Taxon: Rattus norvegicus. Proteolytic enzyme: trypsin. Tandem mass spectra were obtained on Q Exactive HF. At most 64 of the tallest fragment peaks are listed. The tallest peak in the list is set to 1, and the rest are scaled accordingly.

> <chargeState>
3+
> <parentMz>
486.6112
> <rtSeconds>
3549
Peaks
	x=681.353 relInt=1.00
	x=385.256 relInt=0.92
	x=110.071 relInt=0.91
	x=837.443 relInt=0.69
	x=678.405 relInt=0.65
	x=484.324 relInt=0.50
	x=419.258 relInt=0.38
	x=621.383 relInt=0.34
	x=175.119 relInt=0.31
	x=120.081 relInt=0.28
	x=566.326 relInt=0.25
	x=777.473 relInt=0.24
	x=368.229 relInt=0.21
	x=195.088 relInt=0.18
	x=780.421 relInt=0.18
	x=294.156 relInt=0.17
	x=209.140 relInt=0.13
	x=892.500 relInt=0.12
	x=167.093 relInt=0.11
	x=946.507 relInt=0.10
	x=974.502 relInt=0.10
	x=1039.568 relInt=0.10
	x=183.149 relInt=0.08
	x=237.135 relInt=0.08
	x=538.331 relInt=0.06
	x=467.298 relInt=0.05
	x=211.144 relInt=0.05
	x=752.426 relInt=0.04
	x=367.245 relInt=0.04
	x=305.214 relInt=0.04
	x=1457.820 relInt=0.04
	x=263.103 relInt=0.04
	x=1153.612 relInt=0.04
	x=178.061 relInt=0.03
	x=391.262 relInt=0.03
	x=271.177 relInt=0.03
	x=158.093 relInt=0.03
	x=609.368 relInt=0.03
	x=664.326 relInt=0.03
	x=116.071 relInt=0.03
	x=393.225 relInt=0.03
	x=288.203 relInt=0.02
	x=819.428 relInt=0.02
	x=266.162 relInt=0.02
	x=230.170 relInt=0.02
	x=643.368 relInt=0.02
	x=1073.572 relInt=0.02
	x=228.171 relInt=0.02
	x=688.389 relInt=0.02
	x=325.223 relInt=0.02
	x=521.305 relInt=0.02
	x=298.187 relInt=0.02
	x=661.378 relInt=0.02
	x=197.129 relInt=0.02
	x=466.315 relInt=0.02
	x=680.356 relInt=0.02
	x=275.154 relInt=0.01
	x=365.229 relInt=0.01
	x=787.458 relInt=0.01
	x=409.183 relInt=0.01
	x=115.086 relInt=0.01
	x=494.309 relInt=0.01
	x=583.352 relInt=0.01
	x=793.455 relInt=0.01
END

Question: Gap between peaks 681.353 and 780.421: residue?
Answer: Spacing 99.068 -> valine (V), residue mass 99.068.

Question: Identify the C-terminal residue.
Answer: R = arginine.

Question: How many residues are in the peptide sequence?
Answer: The peptide has 10 residues.

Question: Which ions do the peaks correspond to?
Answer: 175.119 y1 | 288.203 y2 | 385.256 y3 | 484.324 y4 | 621.383 y5 | 678.405 y6 | 777.473 y7 | 892.500 y8 | 1039.568 y9 | 419.258 b1 | 566.326 b2 | 681.353 b3 | 780.421 b4 | 837.443 b5 | 974.502 b6 | 1073.572 b7 | 158.093 y1-NH3 | 271.177 y2-NH3 | 367.245 y3-H2O | 368.229 y3-NH3 | 466.315 y4-H2O | 467.298 y4-NH3 | 661.378 y6-NH3 | 664.326 b3-NH3 | 819.428 b5-H2O | 391.262 a1 | 538.331 a2 | 752.426 a4 | 946.507 a6 | 1457.820 p | 167.093 int. GH-CO | 183.149 int. PI-CO | 195.088 int. GH | 197.129 int. VP | 209.140 int. HV-CO | 211.144 int. PI | 237.135 int. HV | 263.103 int. FD | 294.156 int. VGH | 393.225 int. VGHV | 409.183 int. DVGH | 110.071 imm. H | 120.081 imm. F | 305.214 whole tag

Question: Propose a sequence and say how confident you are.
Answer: [TMTpro]-NFDVGHVPIR (almost certain, 99%)

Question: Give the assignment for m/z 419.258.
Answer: m/z 419.258 is b1: the first residue (N), charge 1+.

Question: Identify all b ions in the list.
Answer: b1, b2, b3, b4, b5, b6 and b7.